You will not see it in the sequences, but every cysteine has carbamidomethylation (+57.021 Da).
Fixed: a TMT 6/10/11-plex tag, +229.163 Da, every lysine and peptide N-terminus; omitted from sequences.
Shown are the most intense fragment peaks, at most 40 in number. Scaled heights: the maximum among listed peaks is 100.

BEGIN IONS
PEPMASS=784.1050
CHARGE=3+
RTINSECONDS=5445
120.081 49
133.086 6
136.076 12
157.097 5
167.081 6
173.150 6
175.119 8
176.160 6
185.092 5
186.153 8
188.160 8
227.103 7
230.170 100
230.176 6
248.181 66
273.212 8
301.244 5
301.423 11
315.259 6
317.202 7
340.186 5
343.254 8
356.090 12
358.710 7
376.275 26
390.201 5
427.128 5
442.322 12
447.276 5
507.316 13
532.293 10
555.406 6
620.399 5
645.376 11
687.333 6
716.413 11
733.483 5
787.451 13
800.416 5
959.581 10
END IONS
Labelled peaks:
- 376.28: y1
- 507.32: y2
- 620.40: y3
- 733.48: y4
- 959.58: y6
- 317.20: b1
- 532.29: b4
- 645.38: b5
- 716.41: b6
- 787.45: b7
- 800.42: b14-H2O^2+
- 447.28: a3
- 340.19: internal PEL
- 230.17: cleaved tag
Candidates, best first:
- SGTGIAAMSVMRPELIMK - 99%
Molecular formula: C96[13C]8H182N24[15N]2O28S3
Monoisotopic mass: 2349.2988 Da
Error: -2.4 ppm
Species: Mus musculus
Precursor neutral mass: 2349.293 Da
Residues whose order the peaks leave open: G2-G4, M8-R12, P13-E14

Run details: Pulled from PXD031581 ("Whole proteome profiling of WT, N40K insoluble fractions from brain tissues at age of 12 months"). Sample source (organism): Mus musculus. Conditions of this sample: run type: fraction series; material: hippocampus; time: 12 months of age; extract: RIPA-insoluble fraction (8 M urea, 2% SDS); tmt mix: wild type and N40K transgenic; fraction: 30. Enzyme: trypsin. Run on Q Exactive HF, fragmented with HCD.